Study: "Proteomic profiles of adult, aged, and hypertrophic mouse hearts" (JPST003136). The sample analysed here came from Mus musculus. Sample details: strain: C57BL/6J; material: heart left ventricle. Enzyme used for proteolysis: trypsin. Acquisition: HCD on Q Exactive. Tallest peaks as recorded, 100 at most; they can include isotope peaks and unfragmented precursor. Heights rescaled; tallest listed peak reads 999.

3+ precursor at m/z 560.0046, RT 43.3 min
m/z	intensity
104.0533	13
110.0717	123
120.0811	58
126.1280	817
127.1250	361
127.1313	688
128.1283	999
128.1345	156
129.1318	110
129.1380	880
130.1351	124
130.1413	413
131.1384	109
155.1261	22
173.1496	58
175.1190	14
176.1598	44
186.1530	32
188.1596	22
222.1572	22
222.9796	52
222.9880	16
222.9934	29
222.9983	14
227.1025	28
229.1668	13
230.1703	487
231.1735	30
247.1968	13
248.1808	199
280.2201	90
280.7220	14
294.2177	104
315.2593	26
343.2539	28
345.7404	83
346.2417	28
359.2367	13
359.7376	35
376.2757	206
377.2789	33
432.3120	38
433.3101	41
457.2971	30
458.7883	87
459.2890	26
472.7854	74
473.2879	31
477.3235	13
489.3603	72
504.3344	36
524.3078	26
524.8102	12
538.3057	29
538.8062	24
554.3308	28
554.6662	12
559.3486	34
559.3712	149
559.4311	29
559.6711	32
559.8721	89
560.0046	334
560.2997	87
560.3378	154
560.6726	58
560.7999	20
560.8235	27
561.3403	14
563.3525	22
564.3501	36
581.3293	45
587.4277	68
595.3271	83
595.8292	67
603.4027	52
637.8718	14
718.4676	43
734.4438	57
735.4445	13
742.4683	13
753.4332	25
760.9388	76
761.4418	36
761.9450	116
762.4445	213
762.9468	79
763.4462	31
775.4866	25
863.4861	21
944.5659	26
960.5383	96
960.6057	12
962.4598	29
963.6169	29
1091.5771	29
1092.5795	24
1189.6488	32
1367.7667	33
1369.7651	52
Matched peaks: [(104.05, "Imm-M"), (126.13, "reporter"), (127.13, "reporter"), (127.13, "reporter"), (128.13, "reporter"), (128.13, "reporter"), (129.13, "reporter"), (129.14, "reporter"), (130.14, "reporter"), (130.14, "reporter"), (131.14, "reporter"), (230.17, "whole tag"), (231.17, "whole tag M+1"), (294.22, "b1 2+"), (376.28, "y1"), (377.28, "y1 M+1"), (472.79, "b4 2+"), (473.29, "b4 2+ M+1"), (489.36, "y2"), (538.31, "b5 2+"), (538.81, "b5 2+ M+1"), (554.33, "p-NH3 3+"), (554.67, "p-NH3 3+ M+1"), (560.00, "p 3+"), (560.34, "p 3+ M+1"), (560.67, "p 3+ M+2"), (587.43, "b1"), (595.33, "b6 2+"), (595.83, "b6 2+ M+1"), (603.40, "y3"), (734.44, "y4"), (735.44, "y4 M+1"), (944.57, "b4"), (1091.58, "y7"), (1092.58, "y7 M+1"), (1189.65, "b6")]
Suggested sequence: [+229.1629]-K[+229.1629]EMPMNIK[+229.1629]
How sure: 0.65
Runners-up: [+229.1629]-K[+229.1629]MEPMNIK[+229.1629] - 0.35
The peaks leave doubt about the order of one residue pair.